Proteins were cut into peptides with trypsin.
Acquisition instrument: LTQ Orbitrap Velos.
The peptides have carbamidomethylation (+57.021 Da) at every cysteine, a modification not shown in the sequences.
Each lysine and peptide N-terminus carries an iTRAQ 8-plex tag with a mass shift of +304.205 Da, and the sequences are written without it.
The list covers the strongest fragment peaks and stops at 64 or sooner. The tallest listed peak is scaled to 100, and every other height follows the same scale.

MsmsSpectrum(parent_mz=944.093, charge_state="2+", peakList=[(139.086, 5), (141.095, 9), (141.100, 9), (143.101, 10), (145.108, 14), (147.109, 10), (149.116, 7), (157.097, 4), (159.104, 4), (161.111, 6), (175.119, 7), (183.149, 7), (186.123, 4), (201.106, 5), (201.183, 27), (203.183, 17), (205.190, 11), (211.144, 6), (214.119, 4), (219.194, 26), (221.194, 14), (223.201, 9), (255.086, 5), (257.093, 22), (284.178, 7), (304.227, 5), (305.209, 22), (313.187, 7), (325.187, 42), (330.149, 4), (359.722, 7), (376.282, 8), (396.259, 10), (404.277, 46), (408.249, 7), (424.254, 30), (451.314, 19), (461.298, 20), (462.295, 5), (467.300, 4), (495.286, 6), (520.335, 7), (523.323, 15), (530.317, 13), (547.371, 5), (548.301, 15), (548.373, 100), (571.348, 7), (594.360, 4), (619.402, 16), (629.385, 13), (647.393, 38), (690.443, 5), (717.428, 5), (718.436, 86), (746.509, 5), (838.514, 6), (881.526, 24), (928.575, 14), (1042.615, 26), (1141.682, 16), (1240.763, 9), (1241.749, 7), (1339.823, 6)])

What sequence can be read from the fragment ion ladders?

The precursor sits at m/z 944.093 with charge 2+, so the neutral mass is 1886.171 Da.

y ladder (C-terminus first), start = water + proton (19.018):
y1 451.314: +432.296 = K(+304.21)
y2 548.373: +97.059 = P
y4 746.509: +198.136 = a gap consistent with V + V
Last y ion to MH+: 1140.67 = a stretch of undetermined residues

b ladder from the N-terminus, baseline proton = 1.007:
b1 404.277: +403.270 = V with the terminal +304.21
b2 461.298: +57.021 = G
b(n) 647.393: +186.095 = possibly W, or S + V (order not shown)
b(n) 718.436: +71.043 = A
b(n) 928.575: +210.139 = possibly L/I + P (order not shown)
b(n) 1042.615: +114.040 = N
b(n) 1141.682: +99.067 = V
b(n) 1240.763: +99.081 = V
b(n) 1339.823: +99.060 = V
MH+ minus water minus the last b ion: 529.35 = possibly K(+304.21) + P (order not shown)

From these steps alone: VG{186.095}A{210.139}NVVVPK.

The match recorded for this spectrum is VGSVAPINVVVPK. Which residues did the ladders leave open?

Gap 186.095 -> SV (186.100)
Gap 210.139 -> PI (210.137)
The whole peptide comes to 1886.181 Da, against 1886.171 measured.

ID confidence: 0.99
What each peak is:
  451.314 y1
  548.373 y2
  746.509 y4
  404.277 b1
  461.298 b2
  647.393 b4
  718.436 b5
  928.575 b7
  1042.615 b8
  1141.682 b9
  1240.763 b10
  1339.823 b11
  530.317 b3-H2O
  629.385 b4-H2O
  376.282 a1
  520.335 a3
  619.402 a4
  690.443 a5
  183.149 PI-CO internal
  186.123 NV-CO internal
  211.144 PI internal
  214.119 NV internal
  313.187 NVV internal
  325.187 PIN internal
  424.254 PINV internal
  523.323 PINVV internal
  305.209 tag ion